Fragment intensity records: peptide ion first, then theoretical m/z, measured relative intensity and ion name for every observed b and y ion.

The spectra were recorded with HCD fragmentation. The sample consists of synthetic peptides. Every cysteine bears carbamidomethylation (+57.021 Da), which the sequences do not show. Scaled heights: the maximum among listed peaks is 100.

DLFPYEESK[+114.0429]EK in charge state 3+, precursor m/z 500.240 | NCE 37
  147.113 / 50 y1
  229.118 / 100 b2
  276.155 / 21 y2
  303.166 / 4 y4++
  376.187 / 12 b3
  473.239 / 7 b4
  513.741 / 2 y7++
  518.293 / 45 y3
  562.267 / 48 y8++
  605.325 / 71 y4
  635.801 / 5 y9++
  636.303 / 4 b5
  734.368 / 55 y5
  863.411 / 77 y6
  1026.474 / 72 y7
  1123.527 / 10 y8

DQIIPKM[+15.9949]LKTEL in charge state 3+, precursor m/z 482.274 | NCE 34
  132.102 / 12 y1
  244.093 / 53 b2
  357.177 / 9 b3
  362.192 / 3 y3
  439.754 / 9 y7++
  470.261 / 2 b4
  488.281 / 100 y8++
  490.287 / 7 y4
  544.823 / 18 y9++
  601.365 / 5 y10++
  603.371 / 6 y5
  750.407 / 9 y6
  878.502 / 3 y7
  975.554 / 14 y8

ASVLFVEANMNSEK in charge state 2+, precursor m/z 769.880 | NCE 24
  147.113 / 5 y1
  159.076 / 3 b2
  258.145 / 38 b3
  276.155 / 2 y2
  363.187 / 8 y3
  371.229 / 32 b4
  477.230 / 9 y4
  511.235 / 2 y9++
  518.297 / 21 b5
  584.769 / 5 y10++
  608.271 / 9 y5
  617.366 / 11 b6
  641.311 / 12 y11++
  690.845 / 4 y12++
  722.314 / 24 y6
  746.408 / 5 b7
  793.351 / 38 y7
  817.445 / 2 b8
  922.393 / 87 y8
  931.488 / 2 b9
  1021.462 / 98 y9
  1062.529 / 3 b10
  1168.530 / 100 y10
  1281.614 / 27 y11
  1380.683 / 2 y12

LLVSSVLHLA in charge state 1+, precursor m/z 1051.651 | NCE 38
  227.175 / 100 b2
  326.244 / 47 b3
  340.198 / 80 y3
  413.276 / 13 b4
  453.282 / 12 y4
  500.308 / 33 b5
  599.376 / 18 b6
  849.519 / 14 b8